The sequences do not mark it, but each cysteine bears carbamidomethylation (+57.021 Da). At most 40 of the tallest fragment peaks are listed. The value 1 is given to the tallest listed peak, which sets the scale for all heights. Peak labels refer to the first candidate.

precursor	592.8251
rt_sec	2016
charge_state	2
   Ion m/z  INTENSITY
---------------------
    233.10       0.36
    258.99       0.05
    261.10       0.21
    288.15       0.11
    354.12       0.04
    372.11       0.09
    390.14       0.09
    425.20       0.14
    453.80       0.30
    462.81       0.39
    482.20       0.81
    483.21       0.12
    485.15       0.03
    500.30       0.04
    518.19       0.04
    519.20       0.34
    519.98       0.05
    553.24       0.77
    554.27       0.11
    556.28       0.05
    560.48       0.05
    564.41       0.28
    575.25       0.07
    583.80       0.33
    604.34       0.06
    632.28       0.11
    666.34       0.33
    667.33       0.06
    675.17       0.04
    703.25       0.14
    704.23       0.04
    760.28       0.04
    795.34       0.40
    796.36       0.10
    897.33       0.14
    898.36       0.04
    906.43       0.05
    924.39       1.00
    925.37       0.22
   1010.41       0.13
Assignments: 288.15 y2 +IR; 425.20 y3 +H; 482.20 y4 +G; 553.24 y5 +A; 666.34 y6 +L; 795.34 y7 +E; 924.39 y8 +E; 462.81 y8^2+; 261.10 b2 +FI; 390.14 b3 +E; 519.20 b4 +E; 632.28 b5 +L; 703.25 b6 +A; 760.28 b7 +G; 897.33 b8 +H; 1010.41 b9 +I; 906.43 y8-18; 453.80 y8-18^2+; 372.11 b3-18; 233.10 a2; 604.34 a5; 583.80 prec-18^2+; 483.21 y4 13C; 554.27 y5 13C; 667.33 y6 13C; 704.23 b6 13C; 796.36 y7 13C; 898.36 b8 13C; 925.37 y8 13C
Peptide: FIEELAGHIR (prob. 0.99)
PTMs: none
Molecular formula: C54H85N15O15
Cleavages seen: 8 of 9

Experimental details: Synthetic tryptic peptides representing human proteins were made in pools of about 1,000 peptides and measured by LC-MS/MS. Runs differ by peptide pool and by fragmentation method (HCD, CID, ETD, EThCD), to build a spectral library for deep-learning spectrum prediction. Mass spectrometer: Orbitrap Fusion ETD. Fragmentation method: CID. The fragment scans are low resolution (about ±0.5 m/z). These are synthetic peptides, not a digest.